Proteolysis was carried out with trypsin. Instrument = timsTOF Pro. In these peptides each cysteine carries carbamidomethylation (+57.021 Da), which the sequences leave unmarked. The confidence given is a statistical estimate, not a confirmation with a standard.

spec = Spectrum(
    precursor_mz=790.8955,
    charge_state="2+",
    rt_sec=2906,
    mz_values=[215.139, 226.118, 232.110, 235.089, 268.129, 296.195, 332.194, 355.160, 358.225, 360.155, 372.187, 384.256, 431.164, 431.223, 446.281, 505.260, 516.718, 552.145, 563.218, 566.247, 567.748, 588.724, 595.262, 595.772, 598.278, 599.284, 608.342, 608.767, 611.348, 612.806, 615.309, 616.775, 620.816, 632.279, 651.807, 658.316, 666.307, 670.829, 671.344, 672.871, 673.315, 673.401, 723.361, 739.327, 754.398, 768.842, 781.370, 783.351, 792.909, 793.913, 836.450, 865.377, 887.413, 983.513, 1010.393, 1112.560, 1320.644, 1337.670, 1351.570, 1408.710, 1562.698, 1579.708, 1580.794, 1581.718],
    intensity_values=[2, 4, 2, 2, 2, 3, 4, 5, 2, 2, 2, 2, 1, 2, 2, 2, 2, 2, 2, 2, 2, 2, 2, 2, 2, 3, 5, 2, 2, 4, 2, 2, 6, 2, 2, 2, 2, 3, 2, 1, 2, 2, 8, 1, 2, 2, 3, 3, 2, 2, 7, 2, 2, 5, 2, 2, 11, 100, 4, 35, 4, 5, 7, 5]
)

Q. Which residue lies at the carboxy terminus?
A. The residue is lysine (K).

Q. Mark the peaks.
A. 332.19 -> y3, 608.34 -> y5, 723.36 -> y6, 836.45 -> y7, 983.51 -> y8, 1112.56 -> y9, 620.82 -> y10²⁺, 1337.67 -> y11, 1408.71 -> y12, 598.28 -> b6, 1320.64 -> y11-NH3, 226.12 -> b3-H2O, 1580.79 -> parent, 355.16 -> internal PQE, 615.31 -> internal PQEFI

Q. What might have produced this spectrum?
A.
1. TAAPQEFIDYLQGK (firm)

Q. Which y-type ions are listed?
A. y3, y5, y6, y7, y8, y9, y10, y11 and y12.

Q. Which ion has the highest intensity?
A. m/z 1337.670 is identified as y11, representing the last 11 residues (PQEFIDYLQGK), charge 1+.

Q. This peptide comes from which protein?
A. 3-methylmercaptopropionyl-CoA ligase (CCNA_00970, A0A0H3C895), residues 496 to 509.